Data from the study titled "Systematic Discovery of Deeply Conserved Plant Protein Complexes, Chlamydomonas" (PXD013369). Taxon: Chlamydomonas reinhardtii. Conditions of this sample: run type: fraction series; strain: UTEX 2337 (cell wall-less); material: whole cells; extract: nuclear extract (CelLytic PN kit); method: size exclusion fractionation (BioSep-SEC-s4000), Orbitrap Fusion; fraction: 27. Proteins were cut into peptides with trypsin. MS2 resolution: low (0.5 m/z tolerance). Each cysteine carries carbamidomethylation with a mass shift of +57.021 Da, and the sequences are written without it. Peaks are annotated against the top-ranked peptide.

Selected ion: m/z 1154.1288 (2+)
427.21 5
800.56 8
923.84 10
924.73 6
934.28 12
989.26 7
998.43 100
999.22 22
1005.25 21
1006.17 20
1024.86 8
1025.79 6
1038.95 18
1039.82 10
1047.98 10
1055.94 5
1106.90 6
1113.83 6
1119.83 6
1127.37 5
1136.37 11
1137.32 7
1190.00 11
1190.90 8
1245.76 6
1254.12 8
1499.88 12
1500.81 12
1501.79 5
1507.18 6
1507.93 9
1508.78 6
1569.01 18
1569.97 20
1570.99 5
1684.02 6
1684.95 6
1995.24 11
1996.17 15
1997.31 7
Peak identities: y8 at 800.56; y11 at 1113.83; y15 at 1569.01; y16 at 1684.02; y19 at 1995.24; y19^2 at 998.43; y20^2 at 1047.98; b15 at 1507.93; y19-H2O^2 at 989.26; y20-H2O^2 at 1038.95; b15+i at 1508.78; y15+i at 1569.97; y16+i at 1684.95; y19+i at 1996.17
Top hit: AAAVPLTDPETQSLIAAEVAALR
How sure: 0.90
Formula: C101H171N27O34 | Theoretical neutral mass: 2306.2482 Da | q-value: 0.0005 | Species: Chlamydomonas reinhardtii | Stretches of unproven order: P5-T7, P9-Q12, S13-I15, A16-R23